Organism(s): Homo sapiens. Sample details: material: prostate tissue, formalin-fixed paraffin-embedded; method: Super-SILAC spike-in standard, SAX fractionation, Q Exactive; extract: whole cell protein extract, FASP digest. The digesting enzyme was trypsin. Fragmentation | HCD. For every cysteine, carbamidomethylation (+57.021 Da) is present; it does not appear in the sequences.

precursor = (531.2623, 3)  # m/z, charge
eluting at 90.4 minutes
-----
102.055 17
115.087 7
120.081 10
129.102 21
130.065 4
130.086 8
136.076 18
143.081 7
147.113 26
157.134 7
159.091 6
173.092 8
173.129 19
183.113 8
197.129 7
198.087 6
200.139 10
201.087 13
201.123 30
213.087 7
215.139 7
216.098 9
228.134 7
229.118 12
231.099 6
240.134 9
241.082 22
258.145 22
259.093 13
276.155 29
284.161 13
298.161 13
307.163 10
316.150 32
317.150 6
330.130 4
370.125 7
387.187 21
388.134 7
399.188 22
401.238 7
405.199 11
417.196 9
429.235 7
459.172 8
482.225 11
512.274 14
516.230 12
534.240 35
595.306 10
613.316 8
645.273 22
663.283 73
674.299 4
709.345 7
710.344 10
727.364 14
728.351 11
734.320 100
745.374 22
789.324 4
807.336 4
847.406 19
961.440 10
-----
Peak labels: 147.113 [y(1)], 276.155 [y(2)], 405.199 [y(3)], 534.240 [y(4)], 663.283 [y(5)], 734.320 [y(6)], 847.406 [y(7)], 961.440 [y(8)], 201.123 [b(2)], 316.150 [b(3)], 429.235 [b(4)], 745.374 [b(7)], 129.102 [y(1)-H2O], 130.086 [y(1)-NH3], 258.145 [y(2)-H2O], 387.187 [y(3)-H2O], 516.230 [y(4)-H2O], 645.273 [y(5)-H2O], 183.113 [b(2)-H2O], 512.274 [b(5)-H2O], 613.316 [b(6)-H2O], 727.364 [b(7)-H2O], 728.351 [b(7)-NH3], 173.129 [a(2)], 401.238 [a(4)], 173.092 [AE-CO internal], 197.129 [LT-H2O internal], 198.087 [TN-H2O internal], 200.139 [NL-CO internal], 201.087 [AE internal], 215.139 [LT internal], 216.098 [TN internal], 228.134 [NL internal], 229.118 [DL internal], 231.099 [EE-CO internal], 241.082 [EE-H2O internal], 259.093 [EE internal], 330.130 [AEE internal], 370.125 [EEE-H2O internal], 388.134 [EEE internal], 417.196 [SDLT internal], 459.172 [AEEE internal], 102.055 [immonium E]
Candidate: ISDLTTNLAEEEEK 0.99
Chemical formula: C66H110N16O29
Backbone bonds with an ion: 11 of 13
Species: Homo sapiens
Stretches of unproven order: I1-S2